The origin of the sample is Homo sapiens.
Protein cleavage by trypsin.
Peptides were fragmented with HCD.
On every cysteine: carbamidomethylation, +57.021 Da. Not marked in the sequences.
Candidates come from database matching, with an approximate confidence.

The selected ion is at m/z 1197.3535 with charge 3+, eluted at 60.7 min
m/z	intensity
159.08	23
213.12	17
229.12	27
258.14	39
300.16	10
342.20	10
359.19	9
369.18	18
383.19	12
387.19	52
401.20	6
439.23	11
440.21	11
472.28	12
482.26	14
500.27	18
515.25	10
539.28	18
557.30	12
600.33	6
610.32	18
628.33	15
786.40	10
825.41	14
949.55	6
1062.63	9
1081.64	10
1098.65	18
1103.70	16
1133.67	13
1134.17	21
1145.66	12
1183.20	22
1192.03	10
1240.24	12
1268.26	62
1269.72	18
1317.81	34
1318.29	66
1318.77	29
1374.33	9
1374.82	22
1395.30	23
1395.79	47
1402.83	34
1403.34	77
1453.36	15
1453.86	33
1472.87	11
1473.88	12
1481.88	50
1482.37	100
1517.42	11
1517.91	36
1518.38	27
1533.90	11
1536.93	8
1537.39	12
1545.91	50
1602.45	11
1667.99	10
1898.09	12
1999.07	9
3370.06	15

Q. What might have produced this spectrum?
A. SAVELGAGTGLVGIVAALLGAHVTITDRKVALEFLK (confident)

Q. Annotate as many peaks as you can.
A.
m/z 159.08: b(2)
m/z 229.12: internal VE
m/z 258.14: b(3)
m/z 300.16: internal AVE
m/z 342.20: internal VEL
m/z 359.19: a(4)
m/z 369.18: b(4)-H2O
m/z 387.19: b(4)
m/z 472.28: a(5)
m/z 482.26: b(5)-H2O
m/z 500.27: b(5)
m/z 539.28: b(6)-H2O
m/z 557.30: b(6)
m/z 600.33: a(7)
m/z 610.32: b(7)-H2O
m/z 628.33: b(7)
m/z 786.40: b(9)
m/z 825.41: b(10)-H2O
m/z 949.55: y(17)++
m/z 1062.63: y(19)++
m/z 1103.70: y(9)
m/z 1133.67: y(21)++
m/z 1134.17: y(21)++ 13C
m/z 1183.20: y(22)++
m/z 1268.26: y(24)++
m/z 1317.81: y(25)++
m/z 1374.33: y(26)++
m/z 1374.82: y(26)++ 13C
m/z 1395.79: b(16)
m/z 1402.83: y(27)++
m/z 1403.34: y(27)++ 13C
m/z 1453.36: y(28)++
m/z 1453.86: y(28)++ 13C
m/z 1472.87: y(29)-H2O++
m/z 1481.88: y(29)++
m/z 1482.37: y(29)++ 13C
m/z 1517.42: y(30)++
m/z 1517.91: y(30)++ 13C
m/z 1533.90: y(13)
m/z 1536.93: y(31)-H2O++
m/z 1537.39: y(31)-NH3++
m/z 1545.91: y(31)++
m/z 1602.45: y(32)++
m/z 1898.09: y(17)

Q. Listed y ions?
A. y9, y13, y17, y19, y21, y22, y24, y25, y26, y27, y28, y29, y30, y31 and y32.

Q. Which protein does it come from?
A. Protein N-lysine methyltransferase METTL21A (METTL21A, Q8WXB1), residues 68 to 103.

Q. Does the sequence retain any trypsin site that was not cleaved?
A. missed=2; after R28 and K29.

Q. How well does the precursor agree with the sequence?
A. Taking 1197.3608 as the calculated m/z, the error equals -6.1 ppm.